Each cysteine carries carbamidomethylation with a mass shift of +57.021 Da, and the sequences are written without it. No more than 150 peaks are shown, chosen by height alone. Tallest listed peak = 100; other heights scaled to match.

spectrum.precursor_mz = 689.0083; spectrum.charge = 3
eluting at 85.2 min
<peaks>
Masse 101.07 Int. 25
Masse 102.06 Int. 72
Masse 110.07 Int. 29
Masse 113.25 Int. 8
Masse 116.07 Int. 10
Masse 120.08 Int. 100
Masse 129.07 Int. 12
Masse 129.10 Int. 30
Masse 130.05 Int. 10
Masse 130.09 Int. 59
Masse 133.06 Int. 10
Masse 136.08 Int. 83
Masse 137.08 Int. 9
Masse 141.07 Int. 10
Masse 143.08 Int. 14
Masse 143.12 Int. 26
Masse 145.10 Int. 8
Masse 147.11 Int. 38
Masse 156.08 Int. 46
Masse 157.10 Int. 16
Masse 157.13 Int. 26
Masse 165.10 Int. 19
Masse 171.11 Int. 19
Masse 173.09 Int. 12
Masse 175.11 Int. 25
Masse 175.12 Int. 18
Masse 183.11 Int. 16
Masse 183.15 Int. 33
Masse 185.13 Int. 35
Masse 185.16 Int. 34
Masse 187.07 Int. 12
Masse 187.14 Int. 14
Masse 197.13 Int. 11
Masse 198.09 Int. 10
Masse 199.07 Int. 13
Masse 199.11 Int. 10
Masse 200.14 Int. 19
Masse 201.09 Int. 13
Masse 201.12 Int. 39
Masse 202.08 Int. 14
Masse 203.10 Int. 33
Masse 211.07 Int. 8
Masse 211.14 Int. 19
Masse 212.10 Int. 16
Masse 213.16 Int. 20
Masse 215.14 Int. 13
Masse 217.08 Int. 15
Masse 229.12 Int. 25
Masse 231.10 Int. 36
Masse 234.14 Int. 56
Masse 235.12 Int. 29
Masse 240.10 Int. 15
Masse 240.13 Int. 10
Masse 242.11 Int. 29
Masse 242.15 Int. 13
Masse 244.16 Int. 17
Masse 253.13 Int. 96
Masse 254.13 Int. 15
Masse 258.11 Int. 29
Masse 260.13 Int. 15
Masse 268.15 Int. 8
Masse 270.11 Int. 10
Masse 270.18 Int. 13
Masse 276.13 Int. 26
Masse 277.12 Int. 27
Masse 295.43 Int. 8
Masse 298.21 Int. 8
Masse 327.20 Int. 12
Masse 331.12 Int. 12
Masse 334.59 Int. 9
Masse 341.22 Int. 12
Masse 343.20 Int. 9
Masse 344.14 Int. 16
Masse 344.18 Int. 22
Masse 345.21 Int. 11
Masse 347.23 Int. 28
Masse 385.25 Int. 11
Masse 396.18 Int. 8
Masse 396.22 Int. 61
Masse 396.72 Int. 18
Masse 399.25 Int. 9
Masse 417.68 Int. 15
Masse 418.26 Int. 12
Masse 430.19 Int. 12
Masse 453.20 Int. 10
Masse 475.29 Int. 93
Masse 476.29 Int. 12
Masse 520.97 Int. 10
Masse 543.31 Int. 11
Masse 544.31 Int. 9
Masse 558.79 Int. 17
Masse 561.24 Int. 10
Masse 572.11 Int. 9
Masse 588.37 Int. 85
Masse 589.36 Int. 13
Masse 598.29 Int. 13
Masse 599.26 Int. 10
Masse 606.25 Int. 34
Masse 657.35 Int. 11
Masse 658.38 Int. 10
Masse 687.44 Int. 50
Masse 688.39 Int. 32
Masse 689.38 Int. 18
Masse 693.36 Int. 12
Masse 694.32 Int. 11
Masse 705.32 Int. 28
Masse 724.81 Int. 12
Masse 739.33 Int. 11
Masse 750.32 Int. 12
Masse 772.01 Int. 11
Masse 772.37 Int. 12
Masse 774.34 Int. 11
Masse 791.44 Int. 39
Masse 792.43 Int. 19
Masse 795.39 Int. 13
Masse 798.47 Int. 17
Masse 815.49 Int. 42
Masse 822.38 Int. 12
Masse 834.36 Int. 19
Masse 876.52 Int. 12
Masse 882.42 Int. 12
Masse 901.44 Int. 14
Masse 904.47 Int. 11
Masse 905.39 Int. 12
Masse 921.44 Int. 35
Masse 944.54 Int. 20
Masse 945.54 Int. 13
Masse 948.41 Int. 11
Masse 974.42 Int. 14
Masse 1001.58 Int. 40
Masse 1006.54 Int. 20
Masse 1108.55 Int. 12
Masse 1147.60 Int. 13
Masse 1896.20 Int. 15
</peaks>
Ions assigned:
- 147.11: y1+ +K
- 234.14: y2+ +S
- 347.23: y3+ +I
- 418.26: y4+ +A
- 475.29: y5+ +G
- 588.37: y6+ +L
- 815.49: y8+ +QV
- 944.54: y9+ +E
- 276.13: b2+ +FQ
- 606.25: b5+ +SNE
- 705.32: b6+ +V
- 834.36: b7+ +E
- 905.39: b8+ +A
- 129.10: y1-H2O+
- 130.09: y1-NH3+
- 201.12: y4-NH3++
- 798.47: y8-NH3+
- 399.25: y8-H2O++
- 974.42: b9-H2O+
- 242.15: LGA internal
- 270.18: VLG internal
- 331.12: SNE internal
- 341.22: QVL internal
- 430.19: SNEV internal
- 101.07: Imm-Q
- 102.06: Imm-E
- 120.08: Imm-F
- 476.29: y5+ isotope
- 945.54: y9+ isotope
Ranked matches: {"FQSNEVEASEEQVLGAISK": 0.99}
Modifications: none; Calculated monoisotopic mass: 2064.0011 Da; Bonds covered: 13 of 18; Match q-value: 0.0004; Neutral mass: 2064.003 Da; Residues the ladder does not order: F1-Q2, S3-E5, S9-E10, Q12-V13

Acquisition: Taxon: Marchantia polymorpha. Sample details: run type: fraction series; material: thallus with rhizoids; pooled conditions: Tak-1, Tak-2, Mpfer-1, Mpmri-1; extract: strong cation exchange fractionation; fraction: SCX fraction 5. Digestion of the proteins employed trypsin. Acquisition details: instrument Q Exactive Plus, fragmentation HCD.